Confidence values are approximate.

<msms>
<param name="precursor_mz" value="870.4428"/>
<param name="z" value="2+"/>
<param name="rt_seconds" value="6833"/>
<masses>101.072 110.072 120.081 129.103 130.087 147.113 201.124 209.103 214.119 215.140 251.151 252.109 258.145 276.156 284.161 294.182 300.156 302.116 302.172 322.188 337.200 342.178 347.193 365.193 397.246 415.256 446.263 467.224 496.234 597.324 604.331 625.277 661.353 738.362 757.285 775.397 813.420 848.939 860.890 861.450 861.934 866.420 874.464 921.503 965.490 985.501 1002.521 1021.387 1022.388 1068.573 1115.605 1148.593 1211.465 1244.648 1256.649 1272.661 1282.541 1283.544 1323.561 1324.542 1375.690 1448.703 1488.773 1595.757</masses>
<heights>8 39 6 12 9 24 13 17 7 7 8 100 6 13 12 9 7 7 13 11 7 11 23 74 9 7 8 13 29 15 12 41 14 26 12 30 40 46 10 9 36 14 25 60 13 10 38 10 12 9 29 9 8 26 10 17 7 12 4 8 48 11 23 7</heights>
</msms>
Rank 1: [Carbamyl]-AHLMEIQVNGGTVAEK, probability 99%
Elemental formula: C73H122N22O25S | Monoisotopic mass: 1738.8672 Da | Precursor mass error: +2.2 ppm | Explained intensity: 68% | Bond coverage: 14 of 15 | Source protein: Large ribosomal subunit protein uL3 (RPL3, P39023) | Species: Homo sapiens | Measured neutral mass: 1738.871 Da
Explained peaks: 101.072: Imm-Q, 110.072: Imm-H, 129.103: y1-H2O, 130.087: y1-NH3, 147.113: y1, 201.124: internal TV, 214.119: internal VN, 251.151: internal HL, 252.109: b2, 258.145: y2-H2O, 276.156: y2, 300.156: internal VAE, 337.200: a3, 342.178: internal QVN, 347.193: y3, 365.193: b3, 446.263: y4, 496.234: b4, 604.331: y6, 625.277: b5, 661.353: y7, 738.362: b6, 775.397: y8, 813.420: y15++, 861.934: precursor-NH3++, 866.420: b7, 874.464: y9, 965.490: b8, 985.501: y10-NH3, 1002.521: y10, 1115.605: y11, 1244.648: y12, 1375.690: y13, 1488.773: y14

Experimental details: Biological source: Homo sapiens. Experimental condition: material: cells; strain: 143B.TK- and its rho0 derivative (mixed); method: SILAC labelling, Q Exactive; silac mix: rho0 cells versus parental 143B.TK- cells. The sample was digested using trypsin. Fragmentation type: HCD.